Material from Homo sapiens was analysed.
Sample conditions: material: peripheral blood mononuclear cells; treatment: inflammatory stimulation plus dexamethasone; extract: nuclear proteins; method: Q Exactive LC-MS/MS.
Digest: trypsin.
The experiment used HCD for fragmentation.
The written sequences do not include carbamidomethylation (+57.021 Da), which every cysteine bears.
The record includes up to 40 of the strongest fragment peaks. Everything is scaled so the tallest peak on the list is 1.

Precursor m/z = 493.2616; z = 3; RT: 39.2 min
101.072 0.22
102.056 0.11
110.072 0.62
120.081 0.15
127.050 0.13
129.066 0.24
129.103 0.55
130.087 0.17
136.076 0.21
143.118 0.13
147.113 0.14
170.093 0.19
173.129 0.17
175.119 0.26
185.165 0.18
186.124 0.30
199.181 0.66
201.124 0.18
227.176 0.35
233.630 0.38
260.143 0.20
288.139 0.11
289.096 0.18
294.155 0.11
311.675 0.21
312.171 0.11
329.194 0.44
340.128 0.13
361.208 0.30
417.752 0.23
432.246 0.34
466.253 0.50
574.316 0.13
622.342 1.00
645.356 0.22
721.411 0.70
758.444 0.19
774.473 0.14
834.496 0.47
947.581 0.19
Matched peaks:
| m/z | ion |
|---|---|
| 175.119 | y1 +R |
| 329.194 | y3 +GP |
| 466.253 | y4 +H |
| 233.630 | y4++ |
| 622.342 | y6 +GV |
| 311.675 | y6++ |
| 721.411 | y7 +V |
| 361.208 | y7++ |
| 834.496 | y8 +L |
| 417.752 | y8++ |
| 947.581 | y9 +L |
| 312.171 | y3-NH3 |
| 199.181 | internal LL-CO |
| 227.176 | internal LL |
| 294.155 | internal GVH |
| 110.072 | imm H |
Peptide call: [Carbamyl]-AGNNMLLVGVHGPR
Confidence: 99%
Modified residues: carbamylation on the N-terminus; Molecular formula: C62H104N22O18S; Calculated monoisotopic mass: 1476.7620 Da; Explained intensity: 58%; Cleavages seen: 7 of 13